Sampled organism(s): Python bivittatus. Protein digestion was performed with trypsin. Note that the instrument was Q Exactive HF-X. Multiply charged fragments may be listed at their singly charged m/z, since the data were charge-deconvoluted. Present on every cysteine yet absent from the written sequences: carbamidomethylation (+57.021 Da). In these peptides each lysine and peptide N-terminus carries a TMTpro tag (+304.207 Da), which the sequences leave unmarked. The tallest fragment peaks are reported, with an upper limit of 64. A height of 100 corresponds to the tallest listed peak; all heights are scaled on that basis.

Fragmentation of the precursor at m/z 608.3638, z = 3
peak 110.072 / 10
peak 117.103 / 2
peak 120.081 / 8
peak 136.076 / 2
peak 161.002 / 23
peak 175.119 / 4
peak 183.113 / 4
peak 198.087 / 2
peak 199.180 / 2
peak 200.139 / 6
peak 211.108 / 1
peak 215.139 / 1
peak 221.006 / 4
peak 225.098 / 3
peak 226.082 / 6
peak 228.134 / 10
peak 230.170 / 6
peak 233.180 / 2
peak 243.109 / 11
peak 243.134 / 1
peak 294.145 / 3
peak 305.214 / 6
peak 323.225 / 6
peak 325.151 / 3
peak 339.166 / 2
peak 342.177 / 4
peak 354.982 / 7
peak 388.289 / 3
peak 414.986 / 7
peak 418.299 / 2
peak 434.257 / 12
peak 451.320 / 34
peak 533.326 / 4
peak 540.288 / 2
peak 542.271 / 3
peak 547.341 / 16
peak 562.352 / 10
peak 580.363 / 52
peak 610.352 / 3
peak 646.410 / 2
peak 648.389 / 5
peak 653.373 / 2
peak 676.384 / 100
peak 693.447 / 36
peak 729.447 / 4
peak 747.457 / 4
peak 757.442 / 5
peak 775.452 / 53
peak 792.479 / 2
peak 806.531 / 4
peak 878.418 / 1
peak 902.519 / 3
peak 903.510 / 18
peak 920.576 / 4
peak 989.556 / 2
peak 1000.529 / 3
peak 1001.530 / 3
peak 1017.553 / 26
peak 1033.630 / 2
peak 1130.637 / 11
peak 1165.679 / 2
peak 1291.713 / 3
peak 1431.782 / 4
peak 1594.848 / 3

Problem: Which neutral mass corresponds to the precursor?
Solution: The m/z less the proton mass (1.00728), all multiplied by 3, is 1822.070 Da.

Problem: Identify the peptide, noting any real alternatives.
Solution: {"ELEVQNLLEK": 0.99}

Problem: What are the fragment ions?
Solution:
int VQ-CO 200.139
int LE-CO 215.139
int VQ 228.134
int QN 243.109
int LE 243.134
intact tag 305.214
int VQN 342.177
b1 434.257
y1 451.320
b2 547.341
y2-H2O 562.352
y2 580.363
a3 648.389
b3 676.384
y3 693.447
a4 747.457
b4-H2O 757.442
b4 775.452
y4 806.531
b5 903.510
y5 920.576
a6 989.556
b6-NH3 1000.529
b6-NH3 M+1 1001.530
b6 1017.553
b7 1130.637

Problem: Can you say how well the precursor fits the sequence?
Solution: Theoretical m/z = 608.3638, thus error = -0.1 ppm.

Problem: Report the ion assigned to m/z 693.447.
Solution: m/z 693.447 is y3: the last 3 residues (LEK), charge 1+.

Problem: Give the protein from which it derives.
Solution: Laminin subunit gamma-1 (LAMC1, A0A9F2N4C2), residues 1304 to 1313.

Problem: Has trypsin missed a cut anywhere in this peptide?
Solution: No missed cleavages.